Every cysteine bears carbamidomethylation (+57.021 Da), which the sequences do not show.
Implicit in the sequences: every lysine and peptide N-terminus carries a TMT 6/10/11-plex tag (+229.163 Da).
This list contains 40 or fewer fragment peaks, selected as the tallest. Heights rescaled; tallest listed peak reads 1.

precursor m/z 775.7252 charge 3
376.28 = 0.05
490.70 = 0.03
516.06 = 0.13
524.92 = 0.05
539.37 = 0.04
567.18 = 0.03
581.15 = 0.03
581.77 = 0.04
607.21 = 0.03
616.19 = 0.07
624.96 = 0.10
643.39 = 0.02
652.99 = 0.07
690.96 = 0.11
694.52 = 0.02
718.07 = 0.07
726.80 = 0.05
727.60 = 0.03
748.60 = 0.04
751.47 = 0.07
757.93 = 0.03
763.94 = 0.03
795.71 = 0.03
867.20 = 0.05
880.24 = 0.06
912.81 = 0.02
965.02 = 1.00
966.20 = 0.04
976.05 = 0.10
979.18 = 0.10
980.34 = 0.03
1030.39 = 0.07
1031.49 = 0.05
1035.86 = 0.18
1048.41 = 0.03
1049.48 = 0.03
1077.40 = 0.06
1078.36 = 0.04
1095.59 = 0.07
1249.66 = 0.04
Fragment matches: 539.37 is y9++; 567.18 is y4; 624.96 is b9++; 1048.41 is b7; 1077.40 is y9; 1078.36 is y9 M+1
Possible identities:
#1 QALDYVELSPLTQAS(ph)PQR (fairly confident)
Elemental formula: C96[13C]4H163N25[15N]O35P
Calculated monoisotopic mass: 2324.1616 Da
Cleavages seen: 3 of 17
Source protein: TRIO and F-actin-binding protein (TRIOBP, Q9H2D6)
Location: 1941-1958
Organism: Homo sapiens
Precursor neutral mass: 2324.154 Da
Order not fixed by the main ion series: Q1-E7, L8-S9, P10-A14, S15-R18

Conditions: Species: Homo sapiens. Sample conditions: strain: HEK293T; material: cells; extract: phosphopeptide enrichment (Fe-NTA); fraction: 5. Digestion protease: trypsin. The spectra come from Orbitrap Fusion Lumos, and fragmentation was by CID. Fragment masses are of low resolution, good to about 0.5 m/z.